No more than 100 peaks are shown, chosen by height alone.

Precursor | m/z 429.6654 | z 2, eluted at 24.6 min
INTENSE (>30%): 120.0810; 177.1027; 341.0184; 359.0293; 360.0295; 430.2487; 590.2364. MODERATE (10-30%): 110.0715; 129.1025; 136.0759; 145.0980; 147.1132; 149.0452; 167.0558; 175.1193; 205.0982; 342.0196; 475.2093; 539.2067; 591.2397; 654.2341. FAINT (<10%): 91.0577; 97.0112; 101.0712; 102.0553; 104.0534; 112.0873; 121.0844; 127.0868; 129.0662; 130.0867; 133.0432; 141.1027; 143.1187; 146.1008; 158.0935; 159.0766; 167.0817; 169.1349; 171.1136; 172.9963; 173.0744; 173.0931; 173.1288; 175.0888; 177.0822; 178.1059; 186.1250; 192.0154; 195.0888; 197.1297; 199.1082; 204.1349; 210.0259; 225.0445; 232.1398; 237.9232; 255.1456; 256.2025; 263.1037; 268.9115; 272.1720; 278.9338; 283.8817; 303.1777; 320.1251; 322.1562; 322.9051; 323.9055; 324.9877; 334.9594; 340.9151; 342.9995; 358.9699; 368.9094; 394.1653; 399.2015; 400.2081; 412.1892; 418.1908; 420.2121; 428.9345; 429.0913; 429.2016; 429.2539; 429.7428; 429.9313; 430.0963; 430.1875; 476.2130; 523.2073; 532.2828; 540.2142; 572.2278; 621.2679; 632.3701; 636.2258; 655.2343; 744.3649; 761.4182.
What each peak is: {"104.0534": "imm(M)", "112.0873": "imm(R-NH3)", "120.0810": "imm(F)", "121.0844": "imm(F) iso1", "133.0432": "imm(C(cam))", "158.0935": "y1-NH3", "175.1193": "y1", "177.1027": "a2", "178.1059": "a2 iso1", "205.0982": "b2", "320.1251": "b3", "322.1562": "y2", "418.1908": "y3-CH4SO", "475.2093": "y4-CH4SO", "476.2130": "y4-CH4SO iso1", "539.2067": "y4", "540.2142": "y4 iso1", "590.2364": "y5-CH4SO", "591.2397": "y5-CH4SO iso1", "636.2258": "y5-H2O", "654.2341": "y5", "655.2343": "y5 iso1"}
Possible sequences:
#1 GFDGC(cam)M(ox)R, probability 95%
PTMs: carbamidomethylation on C5 and oxidation on M6 | Monoisotopic mass: 857.3160 Da | Precursor mass error: +0.3 ppm | Bond coverage: 4 of 6 | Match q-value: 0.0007 | Organism: Bombyx mori | Neutral mass: 857.316 Da | Residues the ladder does not order: G1-F2, G4-C5

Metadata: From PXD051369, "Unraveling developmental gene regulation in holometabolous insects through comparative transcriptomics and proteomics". The biological source of the sample is Bombyx mori. Experimental condition: material: whole animal; time: pupa, day 3 post-pupation; stage: pupa. Digest: trypsin. Fragmentation was carried out by HCD, with Orbitrap Exploris 480 as the instrument.